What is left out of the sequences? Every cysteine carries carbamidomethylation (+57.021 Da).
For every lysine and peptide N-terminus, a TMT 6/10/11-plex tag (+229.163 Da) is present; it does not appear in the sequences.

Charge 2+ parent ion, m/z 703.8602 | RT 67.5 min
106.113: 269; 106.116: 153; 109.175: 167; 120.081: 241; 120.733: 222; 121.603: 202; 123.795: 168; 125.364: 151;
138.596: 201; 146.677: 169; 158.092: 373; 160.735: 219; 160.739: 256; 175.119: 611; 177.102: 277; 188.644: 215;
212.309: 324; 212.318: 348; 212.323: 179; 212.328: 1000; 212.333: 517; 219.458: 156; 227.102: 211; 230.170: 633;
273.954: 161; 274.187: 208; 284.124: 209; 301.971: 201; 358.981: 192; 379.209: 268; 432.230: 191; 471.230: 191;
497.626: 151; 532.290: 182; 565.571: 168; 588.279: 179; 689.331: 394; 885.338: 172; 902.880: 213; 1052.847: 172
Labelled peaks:
ion	m/z
y1 +R	175.119
y3 +GF	379.209
b2 +SD	432.230
b4 +QE	689.331
y1-NH3	158.092
y5-NH3	588.279
a3	532.290
PEG internal	284.124
Imm-F	120.081
intact tag	230.170
Possible peptides:
- SDQELPEGFR: highly likely
Mods: only the fixed ones; Elemental formula: C58[13C]4H96N15[15N]O21; Mass error: +1.3 ppm; Bonds covered: 4 of 9; Residues the ladder does not order: S1-D2, Q3-E4, L5-E7, G8-F9

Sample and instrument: Taxon: Drosophila melanogaster. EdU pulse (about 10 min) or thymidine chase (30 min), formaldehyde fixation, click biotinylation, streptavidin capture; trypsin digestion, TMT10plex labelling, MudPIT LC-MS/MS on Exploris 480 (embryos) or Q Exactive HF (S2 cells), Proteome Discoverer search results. Experimental condition: material: whole embryos; time: 3-5 h after egg laying (post-MZT); extract: iPOND streptavidin pull-down of EdU-labelled nascent chromatin; multiplexed conditions: EdU pulse and thymidine chase replicates. For digestion, trypsin was used. MS2 fragmentation method: HCD.